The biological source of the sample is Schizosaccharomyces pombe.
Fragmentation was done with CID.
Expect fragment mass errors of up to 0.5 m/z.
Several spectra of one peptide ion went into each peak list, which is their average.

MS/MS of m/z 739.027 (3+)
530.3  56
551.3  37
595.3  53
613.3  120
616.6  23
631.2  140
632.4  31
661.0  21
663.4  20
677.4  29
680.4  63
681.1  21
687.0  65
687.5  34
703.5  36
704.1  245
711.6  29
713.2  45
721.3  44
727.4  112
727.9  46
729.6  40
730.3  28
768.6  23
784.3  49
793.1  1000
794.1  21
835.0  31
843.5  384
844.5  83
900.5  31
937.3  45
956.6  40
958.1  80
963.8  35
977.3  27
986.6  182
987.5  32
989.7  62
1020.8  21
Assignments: {"y4": 551.3, "y12++": 793.1, "b5": 530.3, "b6": 631.2, "b6-H2O": 613.3, "y6 or y13++": 843.5}
Peptide call: LSSELTPQQFQLYENFDR (confidence 0.90)
Molecular formula: C99H147N25O33
Monoisotopic mass: 2214.0593 Da
Explained intensity: 50%
Cleavages seen: 3 of 17
Species: Schizosaccharomyces pombe
Stretches of unproven order: L1-L5, P7-E14, N15-R18